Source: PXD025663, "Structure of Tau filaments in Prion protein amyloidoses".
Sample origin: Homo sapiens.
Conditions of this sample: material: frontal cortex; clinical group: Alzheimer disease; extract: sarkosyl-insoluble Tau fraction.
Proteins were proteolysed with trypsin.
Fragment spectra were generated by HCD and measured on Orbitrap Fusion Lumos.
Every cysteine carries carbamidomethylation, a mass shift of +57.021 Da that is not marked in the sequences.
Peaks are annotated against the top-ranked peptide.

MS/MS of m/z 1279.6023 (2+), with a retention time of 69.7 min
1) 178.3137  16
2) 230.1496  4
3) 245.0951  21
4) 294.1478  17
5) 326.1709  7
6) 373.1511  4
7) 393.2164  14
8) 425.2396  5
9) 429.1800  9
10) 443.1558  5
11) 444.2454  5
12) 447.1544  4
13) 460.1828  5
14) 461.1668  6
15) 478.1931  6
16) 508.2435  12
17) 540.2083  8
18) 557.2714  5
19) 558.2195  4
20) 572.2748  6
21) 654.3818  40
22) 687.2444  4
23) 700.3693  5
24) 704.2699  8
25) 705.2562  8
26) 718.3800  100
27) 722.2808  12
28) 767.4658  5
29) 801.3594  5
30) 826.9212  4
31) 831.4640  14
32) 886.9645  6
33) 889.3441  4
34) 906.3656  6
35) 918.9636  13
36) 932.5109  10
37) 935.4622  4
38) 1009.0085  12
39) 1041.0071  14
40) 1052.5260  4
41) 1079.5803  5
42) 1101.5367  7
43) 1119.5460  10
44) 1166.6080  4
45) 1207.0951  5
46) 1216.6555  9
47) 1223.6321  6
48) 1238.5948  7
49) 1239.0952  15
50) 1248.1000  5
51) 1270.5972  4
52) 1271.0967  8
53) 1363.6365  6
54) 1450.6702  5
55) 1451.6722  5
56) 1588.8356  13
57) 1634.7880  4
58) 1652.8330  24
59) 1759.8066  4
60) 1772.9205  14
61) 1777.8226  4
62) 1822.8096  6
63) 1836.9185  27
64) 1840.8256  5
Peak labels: 294.1478 (y2 +M(ox)K), 393.2164 (y3 +V), 508.2435 (y4 +D), 718.3800 (y6 +PL), 831.4640 (y7 +L), 932.5109 (y8 +T), 1079.5803 (y9 +F), 1166.6080 (y10 +S), 1223.6321 (y11 +G), 1652.8330 (y15), 826.9212 (y15++), 1836.9185 (y17 +PS), 918.9636 (y17++), 1041.0071 (y19++ +PM(ox)), 478.1931 (b4), 722.2808 (b6 +PM(ox)), 906.3656 (b8 +PS), 1840.8256 (b17), 230.1496 (y2-CH4SO), 444.2454 (y4-CH4SO), 654.3818 (y6-CH4SO), 700.3693 (y6-H2O), 767.4658 (y7-CH4SO), 1216.6555 (y12-CH4SO), 1588.8356 (y15-CH4SO), 1772.9205 (y17-CH4SO), 886.9645 (y17-CH4SO++), 1009.0085 (y19-CH4SO++), 373.1511 (b3-H2O), 460.1828 (b4-H2O), 461.1668 (b4-NH3), 558.2195 (b5-NH3), 704.2699 (b6-H2O), 705.2562 (b6-NH3), 889.3441 (b8-NH3), 1822.8096 (b17-H2O), 1270.5972 (p-H2O++), 1271.0967 (p-NH3++), 245.0951 (internal PM(ox)), 326.1709 (internal PLD), 425.2396 (internal PLDV), 429.1800 (internal SPM(ox)P), 447.1544 (internal DSPM(ox)), 557.2714 (internal PSPFQ), 572.2748 (internal PLDVM(ox))
Rank 1: QFDSPM(ox)PSPFQGGSFTLPLDVM(ox)K
Certainty: confident
Monoisotopic mass: 2557.1869 Da; Mass error: +1.2 ppm; Bond coverage: 12 of 22; Neutral mass: 2557.190 Da